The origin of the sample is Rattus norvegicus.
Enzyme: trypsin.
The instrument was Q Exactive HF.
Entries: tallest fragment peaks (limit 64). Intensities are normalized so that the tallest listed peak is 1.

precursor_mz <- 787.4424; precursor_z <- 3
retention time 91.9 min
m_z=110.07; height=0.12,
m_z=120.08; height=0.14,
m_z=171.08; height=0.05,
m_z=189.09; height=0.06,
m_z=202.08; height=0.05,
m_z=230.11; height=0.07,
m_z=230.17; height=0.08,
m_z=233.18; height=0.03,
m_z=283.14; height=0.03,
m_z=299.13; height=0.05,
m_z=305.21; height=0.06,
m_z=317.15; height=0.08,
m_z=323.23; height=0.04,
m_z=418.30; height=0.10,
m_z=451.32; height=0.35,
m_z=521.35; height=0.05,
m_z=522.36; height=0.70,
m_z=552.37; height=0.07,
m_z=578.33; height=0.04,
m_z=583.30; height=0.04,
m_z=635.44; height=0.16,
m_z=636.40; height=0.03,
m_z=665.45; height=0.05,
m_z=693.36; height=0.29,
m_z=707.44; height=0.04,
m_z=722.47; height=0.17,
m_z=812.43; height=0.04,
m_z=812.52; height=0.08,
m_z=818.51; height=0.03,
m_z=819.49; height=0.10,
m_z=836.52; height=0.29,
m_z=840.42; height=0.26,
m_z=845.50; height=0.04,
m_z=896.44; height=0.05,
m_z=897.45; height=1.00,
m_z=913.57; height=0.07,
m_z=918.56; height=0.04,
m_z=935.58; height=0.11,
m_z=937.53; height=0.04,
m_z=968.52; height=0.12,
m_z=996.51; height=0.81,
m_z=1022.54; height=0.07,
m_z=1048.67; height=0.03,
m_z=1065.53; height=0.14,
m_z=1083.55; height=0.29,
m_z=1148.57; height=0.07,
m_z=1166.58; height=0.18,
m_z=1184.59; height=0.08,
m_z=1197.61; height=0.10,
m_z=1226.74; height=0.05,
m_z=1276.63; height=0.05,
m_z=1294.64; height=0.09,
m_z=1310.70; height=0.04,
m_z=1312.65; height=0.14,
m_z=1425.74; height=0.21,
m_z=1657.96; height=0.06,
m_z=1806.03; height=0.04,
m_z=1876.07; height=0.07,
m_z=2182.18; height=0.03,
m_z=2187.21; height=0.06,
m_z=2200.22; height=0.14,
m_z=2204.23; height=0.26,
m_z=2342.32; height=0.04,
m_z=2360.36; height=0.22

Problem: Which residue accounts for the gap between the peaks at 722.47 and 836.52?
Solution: Taking the difference yields 114.05, in agreement with asparagine (N), residue mass 114.04.

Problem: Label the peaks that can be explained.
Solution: 451.32 -> y1+; 522.36 -> y2+; 635.44 -> y3+; 722.47 -> y4+; 836.52 -> y5+; 935.58 -> y6+; 1048.67 -> y7+; 418.30 -> b1+; 578.33 -> b2+; 693.36 -> b3+; 840.42 -> b4+; 897.45 -> b5+; 996.51 -> b6+; 1083.55 -> b7+; 1184.59 -> b8+; 1312.65 -> b9+; 1425.74 -> b10+; 818.51 -> y5-H2O+; 819.49 -> y5-NH3+; 918.56 -> y6-NH3+; 1065.53 -> b7-H2O+; 1166.58 -> b8-H2O+; 1294.64 -> b9-H2O+; 812.43 -> a4+; 968.52 -> a6+; 171.08 -> int. ST-H2O; 189.09 -> int. ST; 202.08 -> int. NS; 230.11 -> int. TQ; 299.13 -> int. STQ-H2O; 317.15 -> int. STQ; 120.08 -> Imm-F; 305.21 -> cleaved tag

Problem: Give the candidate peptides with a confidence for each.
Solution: [+304.2071]-LC[+57.0215]DFGVSTQLVNSIAK[+304.2071] (0.99)

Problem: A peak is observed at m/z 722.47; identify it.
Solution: m/z 722.47 corresponds to y4+, i.e. the last 4 residues (SIAK), charge 1+.

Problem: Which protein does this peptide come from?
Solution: Dual specificity mitogen-activated protein kinase kinase 5 (Map2k5, Q62862), residues 299 to 314.

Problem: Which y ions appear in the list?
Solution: y1, y2, y3, y4, y5, y6 and y7.

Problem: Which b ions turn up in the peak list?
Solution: b1, b2, b3, b4, b5, b6, b7, b8, b9 and b10.